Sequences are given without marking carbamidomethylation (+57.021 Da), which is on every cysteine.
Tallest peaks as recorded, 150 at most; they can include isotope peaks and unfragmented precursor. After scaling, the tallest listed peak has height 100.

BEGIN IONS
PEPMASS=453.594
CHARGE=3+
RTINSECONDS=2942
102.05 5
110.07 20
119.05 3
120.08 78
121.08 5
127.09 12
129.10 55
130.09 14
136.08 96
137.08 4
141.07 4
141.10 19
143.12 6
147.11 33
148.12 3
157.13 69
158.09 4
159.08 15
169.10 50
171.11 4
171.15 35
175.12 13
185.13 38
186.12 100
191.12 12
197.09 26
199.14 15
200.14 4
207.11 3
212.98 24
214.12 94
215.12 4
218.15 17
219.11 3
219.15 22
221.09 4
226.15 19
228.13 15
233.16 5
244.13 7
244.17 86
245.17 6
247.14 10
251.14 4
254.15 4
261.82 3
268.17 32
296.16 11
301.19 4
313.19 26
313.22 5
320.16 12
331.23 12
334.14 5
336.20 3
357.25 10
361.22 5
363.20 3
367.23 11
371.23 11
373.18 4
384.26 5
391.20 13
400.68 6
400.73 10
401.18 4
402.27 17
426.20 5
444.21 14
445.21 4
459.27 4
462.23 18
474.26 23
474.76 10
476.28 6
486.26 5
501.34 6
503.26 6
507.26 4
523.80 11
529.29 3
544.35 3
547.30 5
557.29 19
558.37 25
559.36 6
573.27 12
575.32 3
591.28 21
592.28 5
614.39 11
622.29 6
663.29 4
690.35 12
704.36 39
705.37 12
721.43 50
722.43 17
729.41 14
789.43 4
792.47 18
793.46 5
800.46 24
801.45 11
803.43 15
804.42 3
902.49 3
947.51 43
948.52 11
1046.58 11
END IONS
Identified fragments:
m/z 186.12: a2
m/z 214.12: b2
m/z 244.17: y2
m/z 120.08: Imm-F
m/z 129.10: y1-H2O
m/z 947.51: y8
m/z 147.11: y1
m/z 197.09: b2-NH3
m/z 313.19: b3
m/z 474.26: y8²⁺
m/z 226.15: y2-H2O
m/z 462.23: internal FADK
m/z 444.21: internal ADKE
m/z 729.41: y6
m/z 130.09: y1-NH3
m/z 523.80: y9²⁺
m/z 371.23: internal KEI
m/z 1046.58: y9
m/z 614.39: y5
m/z 296.16: b3-NH3
m/z 948.52: y8 iso1
m/z 474.76: y8²⁺ iso1
m/z 400.73: y7²⁺
m/z 357.25: y3
m/z 245.17: y2 iso1
m/z 334.14: internal FAD
m/z 121.08: Imm-F iso1
m/z 102.05: Imm-E
m/z 215.12: b2 iso1
m/z 148.12: y1 iso1
Suggested sequence: VNVVFADKEIPK (0.99)
Calculated mass: 1357.7606 Da
Matched intensity: 42%
Protein's organism: Dreissena polymorpha
Precursor neutral mass: 1357.760 Da
Apparently also in the isolation window: LAYGVALAK, charge 2, m/z 453.28; its peaks: b2 185.13, y2 218.15, y3 331.23, y4 402.27, y5 501.34, b6 575.32, y7 721.43

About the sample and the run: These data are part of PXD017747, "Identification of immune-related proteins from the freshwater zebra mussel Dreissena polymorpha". organism=Dreissena polymorpha. The digesting enzyme was trypsin. Instrument of acquisition: Q Exactive HF.